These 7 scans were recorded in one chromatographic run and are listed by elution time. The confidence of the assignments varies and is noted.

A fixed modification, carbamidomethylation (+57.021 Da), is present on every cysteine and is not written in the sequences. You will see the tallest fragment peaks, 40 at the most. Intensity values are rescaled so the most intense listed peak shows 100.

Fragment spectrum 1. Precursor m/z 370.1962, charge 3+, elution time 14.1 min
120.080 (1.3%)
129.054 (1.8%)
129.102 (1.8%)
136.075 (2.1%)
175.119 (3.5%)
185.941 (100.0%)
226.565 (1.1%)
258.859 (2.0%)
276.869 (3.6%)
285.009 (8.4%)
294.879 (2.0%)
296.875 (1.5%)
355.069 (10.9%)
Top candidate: ANYTAADVKR
Confidence in the match: 60%
Measured neutral mass: 1107.567 Da
Peaks accounted for:
120.080 (1.3%) (n/a)
129.054 (1.8%) (n/a)
129.102 (1.8%) (n/a)
136.075 (2.1%) (Y immonium)
175.119 (3.5%) (y1)
185.941 (100.0%) (n/a)
226.565 (1.1%) (n/a)
258.859 (2.0%) (n/a)
276.869 (3.6%) (n/a)
285.009 (8.4%) (n/a)
294.879 (2.0%) (n/a)
296.875 (1.5%) (n/a)
355.069 (10.9%) (n/a)

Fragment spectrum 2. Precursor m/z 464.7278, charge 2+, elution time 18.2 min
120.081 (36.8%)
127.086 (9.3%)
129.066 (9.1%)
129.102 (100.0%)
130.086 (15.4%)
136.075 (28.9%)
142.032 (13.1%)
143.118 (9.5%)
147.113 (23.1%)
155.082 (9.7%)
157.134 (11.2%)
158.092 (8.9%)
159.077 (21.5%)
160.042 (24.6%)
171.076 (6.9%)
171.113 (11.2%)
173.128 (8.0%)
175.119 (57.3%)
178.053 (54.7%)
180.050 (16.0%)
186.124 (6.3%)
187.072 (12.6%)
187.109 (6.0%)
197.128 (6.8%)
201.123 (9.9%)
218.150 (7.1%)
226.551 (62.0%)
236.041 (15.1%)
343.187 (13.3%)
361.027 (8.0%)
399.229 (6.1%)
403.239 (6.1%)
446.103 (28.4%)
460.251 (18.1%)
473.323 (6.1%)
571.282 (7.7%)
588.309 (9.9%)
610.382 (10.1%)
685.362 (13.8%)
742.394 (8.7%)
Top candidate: GEGPQNQAK
Confidence in the match: 99%
Chemical formula: C37H61N13O15; Precursor mass error: +0.0 ppm; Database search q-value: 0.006; Measured neutral mass: 927.441 Da
Peaks accounted for:
120.081 (36.8%) (n/a)
127.086 (9.3%) (n/a)
129.066 (9.1%) (n/a)
129.102 (100.0%) (y1-H2O)
130.086 (15.4%) (y1-NH3)
136.075 (28.9%) (n/a)
142.032 (13.1%) (n/a)
143.118 (9.5%) (n/a)
147.113 (23.1%) (y1)
155.082 (9.7%) (n/a)
157.134 (11.2%) (n/a)
158.092 (8.9%) (n/a)
159.077 (21.5%) (a2)
160.042 (24.6%) (n/a)
171.076 (6.9%) (n/a)
171.113 (11.2%) (n/a)
173.128 (8.0%) (n/a)
175.119 (57.3%) (n/a)
178.053 (54.7%) (n/a)
180.050 (16.0%) (n/a)
186.124 (6.3%) (n/a)
187.072 (12.6%) (b2)
187.109 (6.0%) (n/a)
197.128 (6.8%) (n/a)
201.123 (9.9%) (y2-NH3)
218.150 (7.1%) (y2)
226.551 (62.0%) (n/a)
236.041 (15.1%) (n/a)
343.187 (13.3%) (y6^2)
361.027 (8.0%) (n/a)
399.229 (6.1%) (n/a)
403.239 (6.1%) (n/a)
446.103 (28.4%) (n/a)
460.251 (18.1%) (y4)
473.323 (6.1%) (n/a)
571.282 (7.7%) (y5-NH3)
588.309 (9.9%) (y5)
610.382 (10.1%) (n/a)
685.362 (13.8%) (y6)
742.394 (8.7%) (n/a)

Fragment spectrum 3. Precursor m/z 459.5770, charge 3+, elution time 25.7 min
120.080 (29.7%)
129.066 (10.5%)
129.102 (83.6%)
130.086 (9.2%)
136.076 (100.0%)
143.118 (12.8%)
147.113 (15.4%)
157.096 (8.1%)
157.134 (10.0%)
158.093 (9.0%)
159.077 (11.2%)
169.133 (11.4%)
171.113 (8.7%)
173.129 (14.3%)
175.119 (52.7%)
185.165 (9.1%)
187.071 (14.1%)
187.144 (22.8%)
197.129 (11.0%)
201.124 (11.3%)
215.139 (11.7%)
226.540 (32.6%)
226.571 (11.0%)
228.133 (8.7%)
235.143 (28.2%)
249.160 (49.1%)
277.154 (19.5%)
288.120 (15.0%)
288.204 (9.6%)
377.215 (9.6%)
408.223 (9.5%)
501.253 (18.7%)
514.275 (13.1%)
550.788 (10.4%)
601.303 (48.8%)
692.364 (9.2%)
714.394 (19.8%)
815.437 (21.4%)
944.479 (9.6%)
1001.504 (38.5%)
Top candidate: IYVGETISHTTR
Confidence in the match: 99%
Chemical formula: C60H97N17O20; Precursor mass error: -0.3 ppm; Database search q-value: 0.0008; Measured neutral mass: 1375.709 Da
Peaks accounted for:
120.080 (29.7%) (n/a)
129.066 (10.5%) (n/a)
129.102 (83.6%) (internal VG-CO)
130.086 (9.2%) (n/a)
136.076 (100.0%) (Y immonium)
143.118 (12.8%) (n/a)
147.113 (15.4%) (n/a)
157.096 (8.1%) (internal VG)
157.134 (10.0%) (n/a)
158.093 (9.0%) (y1-NH3)
159.077 (11.2%) (internal GE-CO)
169.133 (11.4%) (n/a)
171.113 (8.7%) (n/a)
173.129 (14.3%) (internal IS-CO)
175.119 (52.7%) (y1)
185.165 (9.1%) (n/a)
187.071 (14.1%) (internal GE)
187.144 (22.8%) (internal TI-CO)
197.129 (11.0%) (internal TI-H2O)
201.124 (11.3%) (internal IS)
215.139 (11.7%) (internal TI)
226.540 (32.6%) (n/a)
226.571 (11.0%) (n/a)
228.133 (8.7%) (n/a)
235.143 (28.2%) (n/a)
249.160 (49.1%) (a2)
277.154 (19.5%) (b2)
288.120 (15.0%) (internal GET)
288.204 (9.6%) (n/a)
377.215 (9.6%) (y3)
408.223 (9.5%) (y7^2)
501.253 (18.7%) (y9^2)
514.275 (13.1%) (y4)
550.788 (10.4%) (y10^2)
601.303 (48.8%) (y5)
692.364 (9.2%) (n/a)
714.394 (19.8%) (y6)
815.437 (21.4%) (y7)
944.479 (9.6%) (y8)
1001.504 (38.5%) (y9)

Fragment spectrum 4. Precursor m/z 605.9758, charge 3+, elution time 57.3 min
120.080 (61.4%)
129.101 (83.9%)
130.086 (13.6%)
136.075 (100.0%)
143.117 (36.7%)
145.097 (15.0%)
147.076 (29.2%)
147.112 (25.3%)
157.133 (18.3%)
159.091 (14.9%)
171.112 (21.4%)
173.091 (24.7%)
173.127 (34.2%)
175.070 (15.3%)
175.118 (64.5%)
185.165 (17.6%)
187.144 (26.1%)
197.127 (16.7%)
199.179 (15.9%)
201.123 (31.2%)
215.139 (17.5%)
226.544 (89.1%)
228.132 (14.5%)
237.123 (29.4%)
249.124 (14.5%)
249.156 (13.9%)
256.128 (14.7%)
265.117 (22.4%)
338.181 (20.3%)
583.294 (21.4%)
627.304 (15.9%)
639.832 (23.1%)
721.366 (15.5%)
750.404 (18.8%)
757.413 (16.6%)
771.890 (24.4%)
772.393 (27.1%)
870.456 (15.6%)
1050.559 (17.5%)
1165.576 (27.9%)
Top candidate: SSVTYIDGDKGILEYR
Confidence in the match: 99%
Chemical formula: C80H126N20O28; Precursor mass error: +0.3 ppm; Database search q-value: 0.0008; Measured neutral mass: 1814.906 Da
Peaks accounted for:
120.080 (61.4%) (n/a)
129.101 (83.9%) (n/a)
130.086 (13.6%) (n/a)
136.075 (100.0%) (Y immonium)
143.117 (36.7%) (n/a)
145.097 (15.0%) (n/a)
147.076 (29.2%) (a2)
147.112 (25.3%) (n/a)
157.133 (18.3%) (n/a)
159.091 (14.9%) (n/a)
171.112 (21.4%) (n/a)
173.091 (24.7%) (n/a)
173.127 (34.2%) (n/a)
175.070 (15.3%) (b2)
175.118 (64.5%) (y1)
185.165 (17.6%) (n/a)
187.144 (26.1%) (n/a)
197.127 (16.7%) (n/a)
199.179 (15.9%) (n/a)
201.123 (31.2%) (n/a)
215.139 (17.5%) (n/a)
226.544 (89.1%) (n/a)
228.132 (14.5%) (n/a)
237.123 (29.4%) (n/a)
249.124 (14.5%) (n/a)
249.156 (13.9%) (n/a)
256.128 (14.7%) (b3-H2O)
265.117 (22.4%) (n/a)
338.181 (20.3%) (y2)
583.294 (21.4%) (y10^2)
627.304 (15.9%) (n/a)
639.832 (23.1%) (y11^2)
721.366 (15.5%) (y12^2)
750.404 (18.8%) (y6)
757.413 (16.6%) (n/a)
771.890 (24.4%) (y13^2)
772.393 (27.1%) (y13^2 13C)
870.456 (15.6%) (n/a)
1050.559 (17.5%) (y9)
1165.576 (27.9%) (y10)

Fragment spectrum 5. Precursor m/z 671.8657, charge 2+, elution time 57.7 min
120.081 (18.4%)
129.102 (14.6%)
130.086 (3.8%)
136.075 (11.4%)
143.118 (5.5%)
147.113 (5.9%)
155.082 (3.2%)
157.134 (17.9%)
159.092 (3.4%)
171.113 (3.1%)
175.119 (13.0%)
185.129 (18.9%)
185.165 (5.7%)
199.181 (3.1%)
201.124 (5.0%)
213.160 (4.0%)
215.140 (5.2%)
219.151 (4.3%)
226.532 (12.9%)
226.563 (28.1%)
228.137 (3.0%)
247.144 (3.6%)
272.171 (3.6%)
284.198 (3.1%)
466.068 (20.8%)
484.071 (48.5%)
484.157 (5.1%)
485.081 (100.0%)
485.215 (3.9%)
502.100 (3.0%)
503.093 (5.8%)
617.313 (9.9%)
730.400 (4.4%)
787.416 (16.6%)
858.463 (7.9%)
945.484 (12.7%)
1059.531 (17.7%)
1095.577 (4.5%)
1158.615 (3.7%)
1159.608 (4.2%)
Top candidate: ALVNSAGIGWAQR
Confidence in the match: 99%
Chemical formula: C59H95N19O17; Precursor mass error: +1.1 ppm; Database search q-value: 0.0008; Measured neutral mass: 1341.717 Da
Peaks accounted for:
120.081 (18.4%) (n/a)
129.102 (14.6%) (n/a)
130.086 (3.8%) (n/a)
136.075 (11.4%) (n/a)
143.118 (5.5%) (n/a)
147.113 (5.9%) (n/a)
155.082 (3.2%) (n/a)
157.134 (17.9%) (a2)
159.092 (3.4%) (W immonium)
171.113 (3.1%) (n/a)
175.119 (13.0%) (y1)
185.129 (18.9%) (b2)
185.165 (5.7%) (n/a)
199.181 (3.1%) (n/a)
201.124 (5.0%) (n/a)
213.160 (4.0%) (n/a)
215.140 (5.2%) (n/a)
219.151 (4.3%) (n/a)
226.532 (12.9%) (n/a)
226.563 (28.1%) (n/a)
228.137 (3.0%) (n/a)
247.144 (3.6%) (n/a)
272.171 (3.6%) (n/a)
284.198 (3.1%) (b3)
466.068 (20.8%) (n/a)
484.071 (48.5%) (n/a)
484.157 (5.1%) (n/a)
485.081 (100.0%) (n/a)
485.215 (3.9%) (n/a)
502.100 (3.0%) (n/a)
503.093 (5.8%) (n/a)
617.313 (9.9%) (y5)
730.400 (4.4%) (y6)
787.416 (16.6%) (y7)
858.463 (7.9%) (y8)
945.484 (12.7%) (y9)
1059.531 (17.7%) (y10)
1095.577 (4.5%) (n/a)
1158.615 (3.7%) (y11)
1159.608 (4.2%) (y11 13C)

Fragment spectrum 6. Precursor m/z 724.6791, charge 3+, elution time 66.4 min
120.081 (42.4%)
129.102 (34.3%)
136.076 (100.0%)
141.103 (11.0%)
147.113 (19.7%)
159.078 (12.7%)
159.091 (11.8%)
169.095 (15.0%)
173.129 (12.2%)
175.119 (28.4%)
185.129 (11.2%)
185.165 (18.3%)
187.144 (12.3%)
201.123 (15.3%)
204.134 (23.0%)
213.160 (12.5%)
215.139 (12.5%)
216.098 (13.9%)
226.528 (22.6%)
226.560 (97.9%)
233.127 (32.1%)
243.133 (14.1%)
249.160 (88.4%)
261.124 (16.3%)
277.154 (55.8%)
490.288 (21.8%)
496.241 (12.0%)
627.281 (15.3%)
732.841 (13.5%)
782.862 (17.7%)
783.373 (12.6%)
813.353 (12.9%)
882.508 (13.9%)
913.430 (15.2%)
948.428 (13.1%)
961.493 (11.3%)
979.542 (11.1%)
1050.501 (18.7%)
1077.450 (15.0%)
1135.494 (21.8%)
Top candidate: YLAPYTGSAIGQHWMYEGK
Confidence in the match: 90%
Chemical formula: C101H142N24O28S; Precursor mass error: +0.4 ppm; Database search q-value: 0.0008; Measured neutral mass: 2171.015 Da
Peaks accounted for:
120.081 (42.4%) (n/a)
129.102 (34.3%) (y1-H2O)
136.076 (100.0%) (Y immonium)
141.103 (11.0%) (internal AP-CO)
147.113 (19.7%) (y1)
159.078 (12.7%) (internal TG)
159.091 (11.8%) (W immonium)
169.095 (15.0%) (internal AP)
173.129 (12.2%) (n/a)
175.119 (28.4%) (n/a)
185.129 (11.2%) (internal LA)
185.165 (18.3%) (n/a)
187.144 (12.3%) (n/a)
201.123 (15.3%) (n/a)
204.134 (23.0%) (y2)
213.160 (12.5%) (n/a)
215.139 (12.5%) (n/a)
216.098 (13.9%) (internal GSA)
226.528 (22.6%) (n/a)
226.560 (97.9%) (n/a)
233.127 (32.1%) (internal PY-CO)
243.133 (14.1%) (n/a)
249.160 (88.4%) (a2)
261.124 (16.3%) (internal PY)
277.154 (55.8%) (b2)
490.288 (21.8%) (n/a)
496.241 (12.0%) (y4)
627.281 (15.3%) (y5)
732.841 (13.5%) (n/a)
782.862 (17.7%) (y14^2)
783.373 (12.6%) (n/a)
813.353 (12.9%) (y6)
882.508 (13.9%) (n/a)
913.430 (15.2%) (n/a)
948.428 (13.1%) (y17^2)
961.493 (11.3%) (n/a)
979.542 (11.1%) (n/a)
1050.501 (18.7%) (n/a)
1077.450 (15.0%) (n/a)
1135.494 (21.8%) (y9)

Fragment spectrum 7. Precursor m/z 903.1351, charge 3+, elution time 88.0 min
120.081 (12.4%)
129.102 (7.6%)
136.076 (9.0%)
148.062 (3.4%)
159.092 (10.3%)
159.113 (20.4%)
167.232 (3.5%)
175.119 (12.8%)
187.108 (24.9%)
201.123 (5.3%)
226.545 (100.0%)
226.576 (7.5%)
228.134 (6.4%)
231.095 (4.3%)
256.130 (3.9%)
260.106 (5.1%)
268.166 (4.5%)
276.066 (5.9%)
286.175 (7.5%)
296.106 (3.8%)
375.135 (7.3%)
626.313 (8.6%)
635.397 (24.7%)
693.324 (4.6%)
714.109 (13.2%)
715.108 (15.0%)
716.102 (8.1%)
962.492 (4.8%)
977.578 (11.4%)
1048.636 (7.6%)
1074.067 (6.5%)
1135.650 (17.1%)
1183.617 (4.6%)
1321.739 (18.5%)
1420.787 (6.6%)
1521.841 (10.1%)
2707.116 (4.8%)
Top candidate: SVVCDPTGEQITVWSATQIPHILR
Confidence in the match: 90%
Chemical formula: C119H191N33O37S; Precursor mass error: +1.3 ppm; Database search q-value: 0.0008; Measured neutral mass: 2706.383 Da
Peaks accounted for:
120.081 (12.4%) (n/a)
129.102 (7.6%) (n/a)
136.076 (9.0%) (n/a)
148.062 (3.4%) (n/a)
159.092 (10.3%) (W immonium)
159.113 (20.4%) (a2)
167.232 (3.5%) (n/a)
175.119 (12.8%) (y1)
187.108 (24.9%) (b2)
201.123 (5.3%) (internal TV)
226.545 (100.0%) (n/a)
226.576 (7.5%) (n/a)
228.134 (6.4%) (n/a)
231.095 (4.3%) (n/a)
256.130 (3.9%) (internal PTG)
260.106 (5.1%) (internal VC)
268.166 (4.5%) (b3-H2O)
276.066 (5.9%) (internal CD)
286.175 (7.5%) (b3)
296.106 (3.8%) (n/a)
375.135 (7.3%) (n/a)
626.313 (8.6%) (internal PTGEQI)
635.397 (24.7%) (y5)
693.324 (4.6%) (n/a)
714.109 (13.2%) (n/a)
715.108 (15.0%) (n/a)
716.102 (8.1%) (n/a)
962.492 (4.8%) (n/a)
977.578 (11.4%) (y8)
1048.636 (7.6%) (y9)
1074.067 (6.5%) (y19^2)
1135.650 (17.1%) (y10)
1183.617 (4.6%) (n/a)
1321.739 (18.5%) (y11)
1420.787 (6.6%) (y12)
1521.841 (10.1%) (y13)
2707.116 (4.8%) (n/a)

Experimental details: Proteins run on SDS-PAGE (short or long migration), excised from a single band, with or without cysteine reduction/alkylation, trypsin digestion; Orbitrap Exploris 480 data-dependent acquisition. Conditions of this sample: material: tomb wall material. Proteins were cut into peptides with trypsin. These spectra were measured on Orbitrap Exploris 480.